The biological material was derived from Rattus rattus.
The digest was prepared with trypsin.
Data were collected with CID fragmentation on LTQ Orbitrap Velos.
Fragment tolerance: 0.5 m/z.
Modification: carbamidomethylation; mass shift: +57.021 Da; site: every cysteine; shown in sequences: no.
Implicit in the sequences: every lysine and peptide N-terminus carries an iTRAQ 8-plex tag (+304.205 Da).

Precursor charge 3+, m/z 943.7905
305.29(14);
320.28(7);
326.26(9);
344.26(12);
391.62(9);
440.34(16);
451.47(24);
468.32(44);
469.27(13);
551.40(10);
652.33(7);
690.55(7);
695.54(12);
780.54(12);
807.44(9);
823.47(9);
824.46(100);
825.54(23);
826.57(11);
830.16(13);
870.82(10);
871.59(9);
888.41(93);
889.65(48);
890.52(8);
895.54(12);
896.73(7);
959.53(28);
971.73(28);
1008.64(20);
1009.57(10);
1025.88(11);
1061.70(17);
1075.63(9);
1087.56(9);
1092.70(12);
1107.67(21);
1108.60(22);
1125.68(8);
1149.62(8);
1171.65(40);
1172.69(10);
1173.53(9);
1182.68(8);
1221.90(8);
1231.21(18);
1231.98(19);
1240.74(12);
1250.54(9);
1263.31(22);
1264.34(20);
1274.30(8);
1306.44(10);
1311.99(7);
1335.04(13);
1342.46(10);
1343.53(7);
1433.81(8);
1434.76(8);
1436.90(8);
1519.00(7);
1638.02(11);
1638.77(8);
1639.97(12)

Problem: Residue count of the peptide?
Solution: Residue count: 18.

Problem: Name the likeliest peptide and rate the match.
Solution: {"YTM[Oxidation]GDAPDFDRSQW[Dioxidation]LNEK": 0.90}

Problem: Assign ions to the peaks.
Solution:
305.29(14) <?>;
320.28(7) <?>;
326.26(9) <?>;
344.26(12) <?>;
391.62(9) <?>;
440.34(16) <a1>;
451.47(24) <y1>;
468.32(44) <b1>;
469.27(13) <b1 13C>;
551.40(10) <b2-H2O>;
652.33(7) <?>;
690.55(7) <?>;
695.54(12) <?>;
780.54(12) <?>;
807.44(9) <y4>;
823.47(9) <?>;
824.46(100) <?>;
825.54(23) <?>;
826.57(11) <?>;
830.16(13) <y10(2+) or b12-H2O(2+)>;
870.82(10) <?>;
871.59(9) <?>;
888.41(93) <b5>;
889.65(48) <?>;
890.52(8) <?>;
895.54(12) <?>;
896.73(7) <?>;
959.53(28) <b6>;
971.73(28) <y13(2+)>;
1008.64(20) <y5-NH3>;
1009.57(10) <y5-NH3 13C>;
1025.88(11) <?>;
1061.70(17) <?>;
1075.63(9) <?>;
1087.56(9) <?>;
1092.70(12) <?>;
1107.67(21) <?>;
1108.60(22) <?>;
1125.68(8) <b16(2+)>;
1149.62(8) <?>;
1171.65(40) <b8>;
1172.69(10) <b8 13C>;
1173.53(9) <?>;
1182.68(8) <?>;
1221.90(8) <?>;
1231.21(18) <?>;
1231.98(19) <?>;
1240.74(12) <y7>;
1250.54(9) <?>;
1263.31(22) <?>;
1264.34(20) <?>;
1274.30(8) <?>;
1306.44(10) <?>;
1311.99(7) <?>;
1335.04(13) <?>;
1342.46(10) <?>;
1343.53(7) <?>;
1433.81(8) <b10>;
1434.76(8) <b10 13C>;
1436.90(8) <?>;
1519.00(7) <?>;
1638.02(11) <?>;
1638.77(8) <?>;
1639.97(12) <?>

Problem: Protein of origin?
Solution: Glutathione S-transferase Mu 7 (Gstm7, P08009, Rattus norvegicus), residues 33 to 50 (not unique: other genes encoding it, 1).